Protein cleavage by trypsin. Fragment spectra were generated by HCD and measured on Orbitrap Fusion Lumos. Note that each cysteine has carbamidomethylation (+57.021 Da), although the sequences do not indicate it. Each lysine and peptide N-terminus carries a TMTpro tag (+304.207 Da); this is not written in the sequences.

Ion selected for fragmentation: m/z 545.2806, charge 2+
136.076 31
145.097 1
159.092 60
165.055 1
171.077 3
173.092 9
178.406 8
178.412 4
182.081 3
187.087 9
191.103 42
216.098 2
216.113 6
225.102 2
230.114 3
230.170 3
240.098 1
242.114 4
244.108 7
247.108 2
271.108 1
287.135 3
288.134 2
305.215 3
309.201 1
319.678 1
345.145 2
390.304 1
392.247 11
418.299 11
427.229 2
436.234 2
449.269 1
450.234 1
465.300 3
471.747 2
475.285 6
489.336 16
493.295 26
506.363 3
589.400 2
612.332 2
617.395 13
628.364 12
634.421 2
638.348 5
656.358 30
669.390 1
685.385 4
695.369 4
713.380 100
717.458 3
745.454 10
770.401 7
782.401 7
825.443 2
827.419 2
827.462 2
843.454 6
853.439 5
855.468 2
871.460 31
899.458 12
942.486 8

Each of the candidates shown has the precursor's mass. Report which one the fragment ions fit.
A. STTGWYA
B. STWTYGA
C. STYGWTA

C

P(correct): 95%
Fragment matches:
  713.380 b4
  159.092 immonium W
  191.103 y2
  136.076 immonium Y
  871.460 a5
  656.358 b3
  493.295 b2
  899.458 b5
  628.364 a3
  392.247 b1
  173.092 y2-H2O
  244.108 internal GW
  475.285 b2-H2O
  216.113 internal GW-CO
  638.348 b3-H2O
  695.369 b4-H2O
  685.385 a4
  305.215 tag ion
  465.300 a2
  288.134 internal WT